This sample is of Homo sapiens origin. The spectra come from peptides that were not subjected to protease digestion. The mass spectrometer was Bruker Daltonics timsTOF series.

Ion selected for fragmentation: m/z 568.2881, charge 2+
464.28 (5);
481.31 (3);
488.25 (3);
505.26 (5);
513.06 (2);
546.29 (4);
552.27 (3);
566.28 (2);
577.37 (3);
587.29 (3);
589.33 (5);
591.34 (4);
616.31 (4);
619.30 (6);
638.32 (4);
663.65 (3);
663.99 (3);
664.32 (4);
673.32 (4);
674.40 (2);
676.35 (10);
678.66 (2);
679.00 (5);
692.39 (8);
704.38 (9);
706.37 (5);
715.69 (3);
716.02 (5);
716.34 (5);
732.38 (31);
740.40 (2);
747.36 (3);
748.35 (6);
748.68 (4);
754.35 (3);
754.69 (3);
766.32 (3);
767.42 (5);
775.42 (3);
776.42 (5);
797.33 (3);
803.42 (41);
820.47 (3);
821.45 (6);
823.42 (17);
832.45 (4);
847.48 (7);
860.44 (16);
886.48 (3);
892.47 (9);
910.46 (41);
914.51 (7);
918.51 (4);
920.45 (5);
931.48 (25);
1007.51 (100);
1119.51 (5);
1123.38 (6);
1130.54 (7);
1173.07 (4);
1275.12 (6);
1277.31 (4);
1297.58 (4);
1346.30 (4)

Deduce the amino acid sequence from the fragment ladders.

With m/z 568.2881 and charge 2+, the precursor has a neutral mass of 1134.562 Da.

y ladder (C-terminus first), start = water + proton (19.018):
y(n) 676.35: +657.33 = an unassigned stretch
y(n) 823.42: +147.07 = F
y(n) 910.46: +87.04 = S
y(n) 1007.51: +97.05 = P
From the last y ion up to MH+: 128.06 = possibly Q, or A + G

b series from the N-terminal end, starting value H+ (1.007):
b(n) 616.31: +615.30 = an unassigned stretch
b(n) 747.36: +131.05 = M
b(n) 860.44: +113.08 = L/I
b(n) 931.48: +71.04 = A
(MH+ - H2O) less the final b ion: 186.08 = W

The complement of y 676.35 lies 156.08 from b 616.31: R

From these steps alone: [128.06 Da]PSFRMLAW. Any L could be I.

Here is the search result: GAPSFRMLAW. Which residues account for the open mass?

GA accounts for the 128.06 gap (calc. 128.059).
Peptide mass: 1134.564 Da (calculated).

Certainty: 0.99
Peak labels: 488.25 = internal PSFR; 616.31 = b(6); 619.30 = internal PSFRM; 676.35 = y(5); 732.38 = internal PSFRML; 747.36 = b(7); 823.42 = y(6); 832.45 = a(8); 860.44 = b(8); 910.46 = y(7); 931.48 = b(9); 1007.51 = y(8)